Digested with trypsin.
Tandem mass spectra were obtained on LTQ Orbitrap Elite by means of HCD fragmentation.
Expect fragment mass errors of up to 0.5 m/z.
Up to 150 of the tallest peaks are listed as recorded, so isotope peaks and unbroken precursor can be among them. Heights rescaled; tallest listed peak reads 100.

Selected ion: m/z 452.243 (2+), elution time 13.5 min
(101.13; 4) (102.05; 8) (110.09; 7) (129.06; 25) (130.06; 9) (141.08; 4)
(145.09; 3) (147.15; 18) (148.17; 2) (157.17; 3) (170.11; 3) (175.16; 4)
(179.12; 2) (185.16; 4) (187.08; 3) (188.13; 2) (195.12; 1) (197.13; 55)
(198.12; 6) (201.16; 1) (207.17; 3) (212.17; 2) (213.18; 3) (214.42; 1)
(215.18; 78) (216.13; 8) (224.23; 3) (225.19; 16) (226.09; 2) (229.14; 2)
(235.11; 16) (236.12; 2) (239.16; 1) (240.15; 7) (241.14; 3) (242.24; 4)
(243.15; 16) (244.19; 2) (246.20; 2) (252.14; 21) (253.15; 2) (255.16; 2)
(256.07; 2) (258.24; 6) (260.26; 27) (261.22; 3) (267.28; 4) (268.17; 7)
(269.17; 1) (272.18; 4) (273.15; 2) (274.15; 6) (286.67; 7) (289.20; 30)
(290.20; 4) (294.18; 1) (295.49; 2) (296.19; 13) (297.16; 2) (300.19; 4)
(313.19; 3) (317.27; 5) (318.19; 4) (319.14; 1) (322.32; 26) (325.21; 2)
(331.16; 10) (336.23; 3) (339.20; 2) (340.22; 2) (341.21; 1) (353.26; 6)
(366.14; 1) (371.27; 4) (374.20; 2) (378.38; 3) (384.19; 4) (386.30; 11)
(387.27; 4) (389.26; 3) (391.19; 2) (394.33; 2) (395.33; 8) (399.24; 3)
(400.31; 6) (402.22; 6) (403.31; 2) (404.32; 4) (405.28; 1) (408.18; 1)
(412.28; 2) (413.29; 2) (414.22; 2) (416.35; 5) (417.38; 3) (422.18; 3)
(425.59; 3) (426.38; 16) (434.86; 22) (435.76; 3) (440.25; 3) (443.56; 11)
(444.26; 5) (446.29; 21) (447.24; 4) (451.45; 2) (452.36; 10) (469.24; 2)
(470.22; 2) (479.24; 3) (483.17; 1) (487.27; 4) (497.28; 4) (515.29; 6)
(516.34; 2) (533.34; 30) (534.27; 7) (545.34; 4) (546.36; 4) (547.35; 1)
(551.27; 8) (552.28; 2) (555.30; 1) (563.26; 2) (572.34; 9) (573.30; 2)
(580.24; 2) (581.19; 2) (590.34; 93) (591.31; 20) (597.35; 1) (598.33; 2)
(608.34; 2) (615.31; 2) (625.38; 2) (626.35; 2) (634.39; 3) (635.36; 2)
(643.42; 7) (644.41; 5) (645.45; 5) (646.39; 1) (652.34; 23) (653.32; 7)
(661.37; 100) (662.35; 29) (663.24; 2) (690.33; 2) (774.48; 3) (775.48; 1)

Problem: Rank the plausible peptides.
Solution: ELAGSGELK
Probability correct: 0.99

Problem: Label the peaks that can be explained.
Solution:
102.05: a1
129.06: y1-H2O
147.15: y1
215.18: a2
225.19: b2-H2O
242.24: y2-H2O
243.15: b2
260.26: y2
296.19: b3-H2O
322.32: y7-H2O^2
331.16: y7^2
389.26: y3
440.25: b5-H2O
443.56: prec-H2O^2
446.29: y4
447.24: y4 isotope
497.28: b6-H2O
533.34: y5
534.27: y5 isotope
572.34: y6-H2O
590.34: y6
591.31: y6 isotope
661.37: y7
662.35: y7 isotope
774.48: y8
775.48: y8 isotope

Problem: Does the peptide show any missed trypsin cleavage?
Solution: None present.

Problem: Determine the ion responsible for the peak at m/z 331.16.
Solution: The peak at m/z 331.16 is y7^2: the last 7 residues (AGSGELK), charge 2+.